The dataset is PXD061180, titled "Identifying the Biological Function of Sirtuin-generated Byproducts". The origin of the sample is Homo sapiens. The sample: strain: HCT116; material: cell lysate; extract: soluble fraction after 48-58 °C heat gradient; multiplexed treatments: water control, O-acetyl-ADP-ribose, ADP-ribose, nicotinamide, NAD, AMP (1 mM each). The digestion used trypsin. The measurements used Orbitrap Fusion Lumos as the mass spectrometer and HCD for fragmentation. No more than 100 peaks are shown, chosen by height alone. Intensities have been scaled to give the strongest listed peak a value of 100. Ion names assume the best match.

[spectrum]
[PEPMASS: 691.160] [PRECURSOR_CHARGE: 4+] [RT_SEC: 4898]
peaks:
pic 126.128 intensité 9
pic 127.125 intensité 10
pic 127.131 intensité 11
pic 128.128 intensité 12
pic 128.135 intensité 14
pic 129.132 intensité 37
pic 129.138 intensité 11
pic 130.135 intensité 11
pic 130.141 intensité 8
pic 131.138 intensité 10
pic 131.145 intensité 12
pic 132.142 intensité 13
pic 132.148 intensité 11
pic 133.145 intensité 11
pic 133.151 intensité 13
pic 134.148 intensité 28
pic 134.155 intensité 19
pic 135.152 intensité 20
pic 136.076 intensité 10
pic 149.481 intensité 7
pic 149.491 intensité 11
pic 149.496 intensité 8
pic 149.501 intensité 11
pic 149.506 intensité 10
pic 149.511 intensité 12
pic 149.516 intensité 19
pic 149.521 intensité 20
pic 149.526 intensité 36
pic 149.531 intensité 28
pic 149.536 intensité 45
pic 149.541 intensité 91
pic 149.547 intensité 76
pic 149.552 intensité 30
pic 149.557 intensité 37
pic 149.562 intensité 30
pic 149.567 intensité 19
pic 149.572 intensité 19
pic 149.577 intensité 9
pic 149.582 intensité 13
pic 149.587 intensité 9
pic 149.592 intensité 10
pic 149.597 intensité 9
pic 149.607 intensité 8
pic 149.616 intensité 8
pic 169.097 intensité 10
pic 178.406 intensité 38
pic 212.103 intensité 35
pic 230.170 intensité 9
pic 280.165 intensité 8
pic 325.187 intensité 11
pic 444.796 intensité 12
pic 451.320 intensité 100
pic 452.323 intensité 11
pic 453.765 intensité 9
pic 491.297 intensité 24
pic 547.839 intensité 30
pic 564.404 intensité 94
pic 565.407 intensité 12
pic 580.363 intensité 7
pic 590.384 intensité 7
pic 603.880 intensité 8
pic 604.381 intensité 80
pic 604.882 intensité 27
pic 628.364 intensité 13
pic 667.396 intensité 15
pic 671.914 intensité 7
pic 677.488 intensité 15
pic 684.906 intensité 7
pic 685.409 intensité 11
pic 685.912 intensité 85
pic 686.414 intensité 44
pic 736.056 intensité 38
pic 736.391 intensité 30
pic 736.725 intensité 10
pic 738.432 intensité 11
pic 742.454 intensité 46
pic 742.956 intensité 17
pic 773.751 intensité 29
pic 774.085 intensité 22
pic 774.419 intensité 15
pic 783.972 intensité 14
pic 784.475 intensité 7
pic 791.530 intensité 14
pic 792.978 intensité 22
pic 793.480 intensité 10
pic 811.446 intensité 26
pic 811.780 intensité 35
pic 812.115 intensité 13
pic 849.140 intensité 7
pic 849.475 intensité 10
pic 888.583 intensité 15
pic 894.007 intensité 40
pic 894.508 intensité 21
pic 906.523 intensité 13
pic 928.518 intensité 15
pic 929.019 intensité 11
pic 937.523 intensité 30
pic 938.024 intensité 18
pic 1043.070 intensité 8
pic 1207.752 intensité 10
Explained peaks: 451.32 is y1+, 564.40 is y2+, 677.49 is y3+, 791.53 is y4+, 888.58 is y5+, 444.80 is y5++, 491.30 is b3++, 547.84 is b4++, 1207.75 is b5+, 604.38 is b5++, 685.91 is b6++, 742.45 is b7++, 792.98 is b8++, 894.01 is b10++, 937.52 is b11++, 1043.07 is b13++, 783.97 is b8-H2O++, 928.52 is b11-H2O++, 325.19 is internal-PNI, 136.08 is imm. Y, 126.13 is reporter, 127.13 is reporter, 127.13 is reporter, 128.13 is reporter, 128.14 is reporter, 129.13 is reporter, 129.14 is reporter, 130.14 is reporter, 130.14 is reporter, 131.14 is reporter, 131.15 is reporter, 132.14 is reporter, 132.15 is reporter, 133.15 is reporter, 133.15 is reporter, 134.15 is reporter, 134.16 is reporter, 135.15 is reporter, 452.32 is y1+ iso1, 565.41 is y2+ iso1, 604.88 is b5++ iso1, 686.41 is b6++ iso1, 742.96 is b7++ iso1, 784.48 is b8-H2O++ iso1, 793.48 is b8++ iso1, 894.51 is b10++ iso1, 929.02 is b11-H2O++ iso1, 938.02 is b11++ iso1
First choice: (+304.21)-K(+304.21)EDLIYLTSDSPNILK(+304.21)
How sure: 0.99
Modified residues: a TMTpro tag on the N-terminus, a TMTpro tag on K1 and a TMTpro tag on K16
Formula: C107[13C]21H212N22[15N]6O37
Calculated monoisotopic mass: 2760.6095 Da
Intensity explained: 52%
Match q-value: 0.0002
Taxon: Homo sapiens
Neutral mass: 2760.611 Da
Stretches of unproven order: K1-D3, S9-D10